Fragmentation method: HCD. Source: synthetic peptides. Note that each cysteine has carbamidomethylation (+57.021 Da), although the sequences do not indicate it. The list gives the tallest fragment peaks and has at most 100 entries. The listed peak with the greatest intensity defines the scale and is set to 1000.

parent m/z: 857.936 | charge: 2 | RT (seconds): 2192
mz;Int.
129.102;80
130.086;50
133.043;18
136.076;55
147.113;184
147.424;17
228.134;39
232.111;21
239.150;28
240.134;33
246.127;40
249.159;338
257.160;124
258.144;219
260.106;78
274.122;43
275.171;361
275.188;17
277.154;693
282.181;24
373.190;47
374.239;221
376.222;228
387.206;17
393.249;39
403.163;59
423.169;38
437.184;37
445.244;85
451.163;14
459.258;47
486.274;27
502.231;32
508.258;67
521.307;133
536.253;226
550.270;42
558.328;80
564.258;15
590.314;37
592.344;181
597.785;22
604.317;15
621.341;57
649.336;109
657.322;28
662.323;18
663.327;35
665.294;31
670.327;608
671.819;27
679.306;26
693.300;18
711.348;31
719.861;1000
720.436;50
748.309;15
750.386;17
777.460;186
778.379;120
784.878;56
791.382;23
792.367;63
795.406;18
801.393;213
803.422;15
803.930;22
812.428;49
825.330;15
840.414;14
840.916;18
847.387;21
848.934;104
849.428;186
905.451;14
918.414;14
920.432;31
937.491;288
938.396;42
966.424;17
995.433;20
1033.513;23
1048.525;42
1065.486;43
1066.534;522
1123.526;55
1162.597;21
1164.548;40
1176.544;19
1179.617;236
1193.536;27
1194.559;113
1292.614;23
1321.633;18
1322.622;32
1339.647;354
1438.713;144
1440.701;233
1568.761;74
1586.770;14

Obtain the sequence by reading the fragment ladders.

Precursor m/z 857.936 at 2+ works out to 1713.857 Da neutral mass.

With water plus a proton (19.018) as the starting point, the y ladder from the C-terminus reads:
y1 147.113: +128.095 = K
y2 275.171: +128.058 = Q
y3 374.239: +99.068 = V
y4 521.307: +147.068 = F
y5 592.344: +71.037 = A
y6 720.436: +128.092 = K
y7 777.460: +57.024 = G
y8 937.491: +160.031 = C(+57.02)
y9 1066.534: +129.043 = E
y10 1179.617: +113.083 = L/I
y11 1339.647: +160.030 = C(+57.02)
y12 1438.713: +99.066 = V
End of the y ladder to MH+: 276.15 = a gap consistent with L/I + Y

From a start of one proton (1.007), the b ions read from the N-terminal end:
b2 277.154: +276.147 = a gap consistent with L/I + Y
b3 376.222: +99.068 = V
b4 536.253: +160.031 = C(+57.02)
b5 649.336: +113.083 = L/I
b6 778.379: +129.043 = E
b8 995.433: +217.054 = a gap consistent with C(+57.02) + G
b9 1123.526: +128.093 = K
b10 1194.559: +71.033 = A
b12 1440.701: +246.142 = a gap consistent with F + V
b13 1568.761: +128.060 = Q
From the last b ion to the whole peptide (MH+, less water): 128.09 = K

Reading, N- to C-terminus: [gap 276.147]VCLECGKAFVQK (unresolved stretches are given as masses). Any L could be I.

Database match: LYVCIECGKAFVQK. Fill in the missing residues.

- LY: calculated 276.147, observed 276.147
Calculated mass 1713.858 Da; observed 1713.857 Da.

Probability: 99%
Annotated peaks: 129.10 y1-H2O, 130.09 y1-NH3, 133.04 Imm-C(cam), 136.08 Imm-Y, 147.11 y1, 228.13 VQ internal, 232.11 VC-CO internal, 246.13 CI-CO internal, 249.16 a2, 257.16 y2-H2O, 258.14 y2-NH3, 260.11 VC internal, 274.12 CI internal, 275.17 y2, 277.15 b2, 373.19 VCI internal, 374.24 y3, 376.22 b3, 403.16 CIE internal, 423.17 YVC internal, 502.23 VCIE internal, 508.26 a4, 521.31 y4, 536.25 b4, 590.31 y10++, 592.34 y5, 597.79 b10++, 621.34 a5, 649.34 b5, 670.33 y11++, 711.35 y12-NH3++, 719.86 y12++, 720.44 y6, 750.39 a6, 777.46 y7, 778.38 b6, 784.88 b13++, 801.39 y13++, 848.93 p-H2O++, 849.43 p-NH3++, 937.49 y8, 995.43 b8, 1048.53 y9-H2O, 1066.53 y9, 1123.53 b9, 1162.60 y10-NH3, 1176.54 b10-H2O, 1179.62 y10, 1194.56 b10, 1321.63 y11-H2O, 1322.62 y11-NH3, 1339.65 y11, 1438.71 y12, 1440.70 b12, 1568.76 b13